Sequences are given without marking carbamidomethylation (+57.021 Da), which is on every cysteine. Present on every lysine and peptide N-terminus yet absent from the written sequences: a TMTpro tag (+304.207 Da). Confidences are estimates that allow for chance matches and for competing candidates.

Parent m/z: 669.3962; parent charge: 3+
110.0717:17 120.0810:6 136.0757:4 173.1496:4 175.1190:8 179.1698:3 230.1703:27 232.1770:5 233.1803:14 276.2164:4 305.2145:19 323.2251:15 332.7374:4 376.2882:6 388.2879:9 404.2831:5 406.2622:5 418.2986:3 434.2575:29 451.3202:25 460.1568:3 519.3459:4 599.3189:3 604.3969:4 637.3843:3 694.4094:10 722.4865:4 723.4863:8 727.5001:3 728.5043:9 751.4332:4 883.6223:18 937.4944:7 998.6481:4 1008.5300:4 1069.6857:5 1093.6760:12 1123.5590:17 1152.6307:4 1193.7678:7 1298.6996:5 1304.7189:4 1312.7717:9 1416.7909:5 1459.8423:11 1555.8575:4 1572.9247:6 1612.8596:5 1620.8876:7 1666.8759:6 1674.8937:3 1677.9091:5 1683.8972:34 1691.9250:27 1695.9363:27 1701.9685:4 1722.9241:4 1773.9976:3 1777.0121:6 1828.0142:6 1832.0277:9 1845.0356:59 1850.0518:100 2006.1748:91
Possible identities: {"EIFGGEADKK": 0.99}
Mods: only the fixed ones
Formula: C72[13C]21H151N15[15N]6O26
Monoisotopic mass: 2005.1666 Da
Precursor error: +0.1 ppm
Explained intensity: 35%
Bond coverage: 8 of 9
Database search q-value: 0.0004
Taxon: Python bivittatus
Precursor neutral mass: 2005.167 Da
Order taken from the database: G5-E6
Fragment annotation:
  120.0810 immonium F
  305.2145 cleaved tag
  406.2622 a1
  434.2575 b1
  451.3202 y1
  519.3459 a2
  694.4094 b3
  751.4332 b4
  883.6223 y2
  937.4944 b6
  998.6481 y3
  1008.5300 b7
  1069.6857 y4
  1123.5590 b8
  1312.7717 y7
  1459.8423 y8
  1555.8575 b9
  1572.9247 y9
  2006.1748 p

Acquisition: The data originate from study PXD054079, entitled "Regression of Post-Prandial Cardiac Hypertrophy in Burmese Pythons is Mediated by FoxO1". Material from Python bivittatus was analysed. The sample: material: heart ventricle tissue; mixed: pooled feeding timepoints (TMT multiplex). The proteins were cleaved with trypsin. MS/MS acquired on Q Exactive HF-X. These are deconvoluted peaks, so an ion of higher charge, the precursor included, can appear at its 1+ m/z.